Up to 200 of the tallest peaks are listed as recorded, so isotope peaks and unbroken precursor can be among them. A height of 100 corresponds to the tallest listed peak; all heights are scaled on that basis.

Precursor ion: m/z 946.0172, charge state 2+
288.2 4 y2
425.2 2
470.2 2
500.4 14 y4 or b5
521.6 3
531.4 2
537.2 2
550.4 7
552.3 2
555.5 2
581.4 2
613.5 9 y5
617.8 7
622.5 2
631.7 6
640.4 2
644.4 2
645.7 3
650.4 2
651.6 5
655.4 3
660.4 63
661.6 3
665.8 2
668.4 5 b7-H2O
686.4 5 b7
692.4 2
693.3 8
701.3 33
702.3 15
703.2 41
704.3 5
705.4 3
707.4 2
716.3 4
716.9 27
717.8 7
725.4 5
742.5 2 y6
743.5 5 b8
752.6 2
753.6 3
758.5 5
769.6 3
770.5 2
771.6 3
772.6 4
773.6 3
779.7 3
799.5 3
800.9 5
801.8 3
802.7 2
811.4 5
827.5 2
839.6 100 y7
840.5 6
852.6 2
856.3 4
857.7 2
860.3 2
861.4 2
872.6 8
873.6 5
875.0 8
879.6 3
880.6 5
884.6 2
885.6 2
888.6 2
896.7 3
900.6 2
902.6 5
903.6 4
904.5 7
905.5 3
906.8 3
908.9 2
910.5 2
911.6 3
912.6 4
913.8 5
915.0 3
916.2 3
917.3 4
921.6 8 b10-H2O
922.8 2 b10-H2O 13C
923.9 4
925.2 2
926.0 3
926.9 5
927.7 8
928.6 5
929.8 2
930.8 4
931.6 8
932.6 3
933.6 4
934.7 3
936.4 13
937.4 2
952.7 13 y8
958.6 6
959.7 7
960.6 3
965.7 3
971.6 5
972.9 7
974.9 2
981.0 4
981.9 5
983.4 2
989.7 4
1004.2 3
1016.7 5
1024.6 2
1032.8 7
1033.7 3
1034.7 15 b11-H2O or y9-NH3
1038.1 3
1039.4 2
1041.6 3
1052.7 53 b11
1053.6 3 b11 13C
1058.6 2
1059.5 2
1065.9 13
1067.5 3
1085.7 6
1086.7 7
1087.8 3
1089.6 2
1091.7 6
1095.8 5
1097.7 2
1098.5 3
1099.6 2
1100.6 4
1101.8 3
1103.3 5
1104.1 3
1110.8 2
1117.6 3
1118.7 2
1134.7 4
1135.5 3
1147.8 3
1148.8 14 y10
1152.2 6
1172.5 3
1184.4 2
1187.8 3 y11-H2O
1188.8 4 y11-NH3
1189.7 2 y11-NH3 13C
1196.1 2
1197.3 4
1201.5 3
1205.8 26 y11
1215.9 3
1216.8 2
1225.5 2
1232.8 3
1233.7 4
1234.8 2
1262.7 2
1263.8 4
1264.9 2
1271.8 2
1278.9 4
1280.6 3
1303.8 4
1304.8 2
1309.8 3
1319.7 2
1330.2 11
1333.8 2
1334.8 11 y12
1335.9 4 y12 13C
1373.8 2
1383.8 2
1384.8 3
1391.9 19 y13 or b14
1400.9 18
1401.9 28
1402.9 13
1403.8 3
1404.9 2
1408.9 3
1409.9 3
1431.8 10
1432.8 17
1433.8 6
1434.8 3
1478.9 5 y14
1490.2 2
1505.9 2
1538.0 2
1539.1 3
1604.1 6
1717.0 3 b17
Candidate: LGLESGEGPVLPELPDIR (confident)
Formula: C84H139N21O28
Share of listed intensity explained: 27%
Cleavages seen: 10 of 17
From protein: DNA mismatch repair protein MutS (BAE27_14520, A0A1E7YJ66)
Protein positions: 54-71

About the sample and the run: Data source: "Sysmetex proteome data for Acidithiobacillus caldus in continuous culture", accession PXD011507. The material is from Acidithiobacillus caldus. Recorded for this sample: strain: DSM 8584; genome: GCF_000175575.2; setting: axenic continuous culture, 38 °C; medium: Mackintosh basal salt medium with 5 mM potassium tetrathionate, pH 2.0. The proteins were cleaved with trypsin. Tandem mass spectra were obtained on LTQ Orbitrap Elite by means of CID fragmentation. Low-resolution MS/MS; allow 0.5 m/z on fragment masses.